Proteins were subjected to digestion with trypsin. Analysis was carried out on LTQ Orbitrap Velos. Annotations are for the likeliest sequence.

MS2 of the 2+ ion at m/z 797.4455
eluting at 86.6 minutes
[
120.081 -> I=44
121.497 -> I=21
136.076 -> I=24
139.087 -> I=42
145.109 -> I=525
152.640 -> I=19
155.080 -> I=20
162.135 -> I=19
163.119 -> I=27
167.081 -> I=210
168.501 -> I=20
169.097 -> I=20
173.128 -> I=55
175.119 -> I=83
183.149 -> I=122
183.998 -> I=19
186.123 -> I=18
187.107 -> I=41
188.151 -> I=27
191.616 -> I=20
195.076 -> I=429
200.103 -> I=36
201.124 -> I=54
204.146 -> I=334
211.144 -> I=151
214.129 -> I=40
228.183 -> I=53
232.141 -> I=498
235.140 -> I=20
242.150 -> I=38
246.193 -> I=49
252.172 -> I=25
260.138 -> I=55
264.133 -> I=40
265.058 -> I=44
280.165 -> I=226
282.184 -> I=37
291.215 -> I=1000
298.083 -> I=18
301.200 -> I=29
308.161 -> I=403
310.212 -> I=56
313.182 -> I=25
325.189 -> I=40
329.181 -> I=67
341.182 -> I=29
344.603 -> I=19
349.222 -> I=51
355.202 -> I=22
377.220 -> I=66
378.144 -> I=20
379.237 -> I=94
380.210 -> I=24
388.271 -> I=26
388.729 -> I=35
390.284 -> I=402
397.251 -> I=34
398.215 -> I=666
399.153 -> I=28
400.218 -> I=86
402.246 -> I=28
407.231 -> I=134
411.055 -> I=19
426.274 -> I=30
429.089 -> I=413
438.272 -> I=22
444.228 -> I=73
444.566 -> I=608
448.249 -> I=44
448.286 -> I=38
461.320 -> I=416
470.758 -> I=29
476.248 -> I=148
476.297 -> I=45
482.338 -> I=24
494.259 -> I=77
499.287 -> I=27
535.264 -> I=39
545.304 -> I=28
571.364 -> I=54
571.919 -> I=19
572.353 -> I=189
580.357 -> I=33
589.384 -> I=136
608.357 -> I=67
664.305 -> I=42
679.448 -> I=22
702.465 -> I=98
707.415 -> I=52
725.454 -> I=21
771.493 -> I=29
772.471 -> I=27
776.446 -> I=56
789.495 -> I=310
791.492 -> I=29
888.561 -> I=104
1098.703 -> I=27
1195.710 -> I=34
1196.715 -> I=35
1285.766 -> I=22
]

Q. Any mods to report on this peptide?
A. Yes (an iTRAQ 4-plex tag on the N-terminus, phosphorylation on S3 and an iTRAQ 4-plex tag on K12).

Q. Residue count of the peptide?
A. Peptide length = 12 residues.

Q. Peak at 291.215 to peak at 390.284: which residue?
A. That is a gap of 99.069, so it matches valine (V) (residue mass 99.068).

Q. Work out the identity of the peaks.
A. y1 +K(+144.10) = 291.215 | y2 +V = 390.284 | y3 +A = 461.320 | y4 +Q = 589.384 | y5 +L = 702.465 | y6 +S = 789.495 | y7 +V = 888.561 | y9 +PL = 1098.703 | b1 +(+144.10)-S = 232.141 | y4-H2O = 571.364 | y4-NH3 = 572.353 | y6-NH3 = 772.471 | b3-H3PO4 = 398.215 | b5-H3PO4 = 608.357 | b6-H3PO4 = 707.415 | a1 = 204.146 | a2 = 301.200 | internal VS-H2O = 169.097 | internal SL-CO = 173.128 | internal PL-CO = 183.149 | internal VS = 187.107 | internal QA = 200.103 | internal SL = 201.124 | internal PL = 211.144 | internal LQ = 242.150 | internal PS(+79.97) = 265.058 | internal PLV = 310.212 | internal SLQ = 329.181 | internal S(+79.97)PL = 378.144 | internal SLQA = 400.218 | intact tag = 145.109

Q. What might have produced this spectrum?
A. (+144.10)-SPS(+79.97)PLVSLQAVK(+144.10) (0.98)

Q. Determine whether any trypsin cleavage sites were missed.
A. No missed cleavages.